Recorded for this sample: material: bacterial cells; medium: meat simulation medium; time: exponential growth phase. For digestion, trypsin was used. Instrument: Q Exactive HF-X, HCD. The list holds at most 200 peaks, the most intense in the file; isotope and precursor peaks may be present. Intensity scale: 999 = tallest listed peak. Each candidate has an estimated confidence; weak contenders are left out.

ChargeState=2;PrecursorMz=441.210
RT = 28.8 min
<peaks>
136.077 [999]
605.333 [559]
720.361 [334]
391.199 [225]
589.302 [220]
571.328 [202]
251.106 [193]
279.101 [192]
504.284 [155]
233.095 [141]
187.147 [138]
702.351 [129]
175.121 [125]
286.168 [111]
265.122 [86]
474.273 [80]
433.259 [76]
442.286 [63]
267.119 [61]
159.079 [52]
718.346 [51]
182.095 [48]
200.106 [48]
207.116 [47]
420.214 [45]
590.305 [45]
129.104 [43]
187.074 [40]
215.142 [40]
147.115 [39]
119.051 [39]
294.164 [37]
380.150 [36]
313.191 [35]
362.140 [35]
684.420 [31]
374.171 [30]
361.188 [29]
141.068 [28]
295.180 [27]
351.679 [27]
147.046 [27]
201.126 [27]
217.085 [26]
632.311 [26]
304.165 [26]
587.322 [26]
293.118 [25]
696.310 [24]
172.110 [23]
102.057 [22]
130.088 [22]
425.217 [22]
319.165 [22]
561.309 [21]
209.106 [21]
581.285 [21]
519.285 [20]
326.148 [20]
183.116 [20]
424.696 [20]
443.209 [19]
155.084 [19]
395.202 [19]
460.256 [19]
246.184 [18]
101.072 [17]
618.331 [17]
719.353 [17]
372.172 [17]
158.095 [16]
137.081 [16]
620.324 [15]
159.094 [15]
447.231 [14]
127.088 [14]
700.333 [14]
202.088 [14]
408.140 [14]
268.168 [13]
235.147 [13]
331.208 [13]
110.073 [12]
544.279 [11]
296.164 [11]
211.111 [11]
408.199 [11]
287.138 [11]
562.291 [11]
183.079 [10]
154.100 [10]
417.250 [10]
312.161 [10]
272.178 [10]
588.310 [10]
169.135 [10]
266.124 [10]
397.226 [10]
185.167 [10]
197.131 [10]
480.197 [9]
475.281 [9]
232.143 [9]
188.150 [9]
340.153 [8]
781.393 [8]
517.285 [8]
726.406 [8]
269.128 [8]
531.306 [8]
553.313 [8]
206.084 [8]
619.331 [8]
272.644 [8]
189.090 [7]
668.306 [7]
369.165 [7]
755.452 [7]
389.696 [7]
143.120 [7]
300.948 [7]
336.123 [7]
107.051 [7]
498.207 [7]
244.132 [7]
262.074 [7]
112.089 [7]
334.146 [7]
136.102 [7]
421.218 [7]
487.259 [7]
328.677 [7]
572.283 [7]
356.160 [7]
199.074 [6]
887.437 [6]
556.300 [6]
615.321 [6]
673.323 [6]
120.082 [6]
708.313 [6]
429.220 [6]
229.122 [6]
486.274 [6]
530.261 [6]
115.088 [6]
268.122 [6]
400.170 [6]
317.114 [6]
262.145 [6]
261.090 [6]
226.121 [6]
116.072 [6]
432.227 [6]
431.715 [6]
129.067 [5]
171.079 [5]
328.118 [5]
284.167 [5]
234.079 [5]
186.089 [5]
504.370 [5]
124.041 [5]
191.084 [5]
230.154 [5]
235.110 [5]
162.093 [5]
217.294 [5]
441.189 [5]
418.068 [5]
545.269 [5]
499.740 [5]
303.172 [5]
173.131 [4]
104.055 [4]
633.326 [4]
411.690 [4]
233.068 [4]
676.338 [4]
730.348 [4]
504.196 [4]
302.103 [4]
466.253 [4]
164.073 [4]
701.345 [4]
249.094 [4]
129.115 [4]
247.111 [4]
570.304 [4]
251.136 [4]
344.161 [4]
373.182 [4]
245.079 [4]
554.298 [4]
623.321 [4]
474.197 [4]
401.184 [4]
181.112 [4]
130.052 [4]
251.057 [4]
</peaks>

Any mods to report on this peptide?
No modification to report.

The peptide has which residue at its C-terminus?
Arginine (R)

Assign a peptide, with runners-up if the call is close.
YEDLGER
Confidence in the match: 0.99

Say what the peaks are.
175.121 → y1
304.165 → y2
361.188 → y3
474.273 → y4
589.302 → y5
718.346 → y6
293.118 → b2
158.095 → y1-NH3
287.138 → y2-NH3
344.161 → y3-NH3
700.333 → y6-H2O
265.122 → a2
380.150 → a3
102.057 → imm. E
112.089 → imm. R-NH3
129.115 → imm. R
136.077 → imm. Y
137.081 → imm. Y 13C
266.124 → a2 13C
475.281 → y4 13C
590.305 → y5 13C
719.353 → y6 13C

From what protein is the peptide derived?
ATP-dependent DNA helicase RecG (recG, A0ABS7V3D6, Leuconostoc gelidum), residues 41 to 47; number of other genes with the same peptide: 2.